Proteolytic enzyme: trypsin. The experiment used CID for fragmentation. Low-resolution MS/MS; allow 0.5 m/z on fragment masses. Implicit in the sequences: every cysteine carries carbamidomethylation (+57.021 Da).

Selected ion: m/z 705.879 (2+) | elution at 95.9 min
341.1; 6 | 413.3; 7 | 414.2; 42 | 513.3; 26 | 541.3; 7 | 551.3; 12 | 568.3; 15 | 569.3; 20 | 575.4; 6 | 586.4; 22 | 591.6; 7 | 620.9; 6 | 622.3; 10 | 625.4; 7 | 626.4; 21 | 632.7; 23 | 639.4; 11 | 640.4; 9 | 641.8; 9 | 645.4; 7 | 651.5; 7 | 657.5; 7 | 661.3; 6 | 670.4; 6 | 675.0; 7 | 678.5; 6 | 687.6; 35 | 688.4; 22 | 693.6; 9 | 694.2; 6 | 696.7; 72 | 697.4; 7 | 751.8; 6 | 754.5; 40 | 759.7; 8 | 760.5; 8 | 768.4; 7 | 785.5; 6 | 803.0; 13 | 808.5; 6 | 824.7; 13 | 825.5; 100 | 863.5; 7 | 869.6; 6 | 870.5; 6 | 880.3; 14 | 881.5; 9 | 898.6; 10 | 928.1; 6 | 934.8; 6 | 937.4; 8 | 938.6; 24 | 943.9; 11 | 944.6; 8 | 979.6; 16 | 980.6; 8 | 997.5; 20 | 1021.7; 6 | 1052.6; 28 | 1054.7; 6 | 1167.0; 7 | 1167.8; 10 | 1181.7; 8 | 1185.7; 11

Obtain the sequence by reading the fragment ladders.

The precursor at m/z 705.879 with charge 2+ has a neutral mass of 1409.743 Da.

With water plus a proton (19.018) as the starting point, the y ladder from the C-terminus reads:
y(n) 414.2: +395.2 = a gap that this step does not resolve
y(n) 513.3: +99.1 = V
y(n) 626.4: +113.1 = L/I
y(n) 754.5: +128.1 = K/Q
y(n) 825.5: +71.0 = A
y(n) 938.6: +113.1 = L/I
y(n) 1052.6: +114.0 = N
y(n) 1181.7: +129.1 = E
What remains between the final y ion and the whole peptide (MH+)? 229.1 = tentatively D + N, or K/Q + T, order unknown

b series | from N-terminus | start H+ (1.007):
b(n) 586.4: +585.4 = a gap that this step does not resolve
b(n) 657.5: +71.1 = A
b(n) 785.5: +128.0 = K/Q
b(n) 898.6: +113.1 = L/I
b(n) 997.5: +98.9 = V
b(n) 1054.7: +57.2 = G
b(n) 1185.7: +131.0 = M
Remainder from the last b ion to MH+ minus water: 207.0 = a gap that this step does not resolve

Reading, N- to C-terminus: [gap 229.1]ENLA(K/Q)LVGM[gap 207.0] (unresolved stretches are given as masses). L is written for L/I.

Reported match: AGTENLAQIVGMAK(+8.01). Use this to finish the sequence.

Gap 229.1 -> AGT (229.106)
Gap 207.0 -> AK(+8.01) (207.146)
Total: 1409.743 Da calculated, 1409.743 Da from the precursor.

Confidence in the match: almost certain
Assigned peaks: b4-H2O at 341.1, y8^2 at 413.3, y4 at 414.2, y5 at 513.3, b6-H2O at 568.3, b6-NH3 at 569.3, b6 at 586.4, y6 at 626.4, b7-H2O at 639.4, y12^2 at 641.8, b7 at 657.5, y13^2 at 670.4, prec-H2O^2 at 696.7, y7 at 754.5, b8-NH3 at 768.4, b8 at 785.5, y8-NH3 at 808.5, y8 at 825.5, b9 at 898.6, y9 at 938.6, b10-H2O at 979.6, b10-H2O iso1 at 980.6, b10 at 997.5, y10 at 1052.6, b11 at 1054.7, y11 at 1181.7, b12 at 1185.7